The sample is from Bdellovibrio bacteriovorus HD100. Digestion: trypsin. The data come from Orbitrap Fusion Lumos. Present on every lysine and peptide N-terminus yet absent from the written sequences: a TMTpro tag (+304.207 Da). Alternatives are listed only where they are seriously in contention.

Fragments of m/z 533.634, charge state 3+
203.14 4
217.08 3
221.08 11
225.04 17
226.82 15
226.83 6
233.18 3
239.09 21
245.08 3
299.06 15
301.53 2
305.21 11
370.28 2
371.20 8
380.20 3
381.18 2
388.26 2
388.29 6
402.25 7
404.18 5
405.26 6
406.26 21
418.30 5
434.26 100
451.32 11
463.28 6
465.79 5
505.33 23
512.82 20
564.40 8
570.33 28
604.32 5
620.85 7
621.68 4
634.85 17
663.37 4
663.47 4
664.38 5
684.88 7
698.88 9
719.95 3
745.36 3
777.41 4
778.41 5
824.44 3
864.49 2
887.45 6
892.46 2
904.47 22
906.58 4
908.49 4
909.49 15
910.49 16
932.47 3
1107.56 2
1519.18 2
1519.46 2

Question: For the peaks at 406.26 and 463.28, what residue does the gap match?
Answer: Taking the difference yields 57.02, in agreement with glycine (G), residue mass 57.02.

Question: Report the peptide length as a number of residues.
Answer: 9 residues in total.

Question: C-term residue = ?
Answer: L/I (leucine or isoleucine).

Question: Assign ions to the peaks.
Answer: {"y(2) +AL": 203.14, "b(1) +T": 406.26, "b(2) +G": 463.28, "b(4)++ +EK": 512.82, "b(5)++ +D": 570.33, "b(6)++ +E": 634.85, "b(7)++ +Q": 698.88, "cleaved tag": 305.21}

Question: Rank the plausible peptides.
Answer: {"TGEKDEQAL": "98%"}

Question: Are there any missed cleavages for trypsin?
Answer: n = 1; after K4.